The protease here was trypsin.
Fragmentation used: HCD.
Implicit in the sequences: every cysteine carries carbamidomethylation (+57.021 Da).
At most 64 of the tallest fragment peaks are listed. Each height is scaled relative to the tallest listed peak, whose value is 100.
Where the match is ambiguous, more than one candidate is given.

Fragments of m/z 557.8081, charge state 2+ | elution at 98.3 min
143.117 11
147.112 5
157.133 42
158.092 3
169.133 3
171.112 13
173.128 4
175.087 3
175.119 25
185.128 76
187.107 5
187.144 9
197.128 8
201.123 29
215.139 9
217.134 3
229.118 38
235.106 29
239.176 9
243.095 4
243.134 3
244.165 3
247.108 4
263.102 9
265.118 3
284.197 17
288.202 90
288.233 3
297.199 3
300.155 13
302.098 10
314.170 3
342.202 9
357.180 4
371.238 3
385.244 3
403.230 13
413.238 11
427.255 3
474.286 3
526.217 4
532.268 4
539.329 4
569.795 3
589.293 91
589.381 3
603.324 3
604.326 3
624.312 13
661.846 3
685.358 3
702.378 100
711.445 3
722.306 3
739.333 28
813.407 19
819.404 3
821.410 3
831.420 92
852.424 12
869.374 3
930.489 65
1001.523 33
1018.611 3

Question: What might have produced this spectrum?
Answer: LAVELGEDLR
Chance of being right: 0.99

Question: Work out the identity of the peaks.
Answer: y6 (702.38), y7 (831.42), y5 (589.29), y2 (288.20), b2 (185.13), y8 (930.49), a2 (157.13), int(VE) (229.12), y9 (1001.52), int(VE-CO) (201.12), y1 (175.12), y7-H2O (813.41), b3 (284.20), int(AVE) (300.16), y3 (403.23), int(AV) (171.11), int(AV-CO) (143.12), b4 (413.24), int(GED) (302.10), int(VEL) (342.20), int(EL-CO) (215.14), y4 (532.27), int(EL) (243.13), a4 (385.24), y1-NH3 (158.09)

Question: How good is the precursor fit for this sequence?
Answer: We calculate m/z 557.8088, so the error is -1.2 ppm.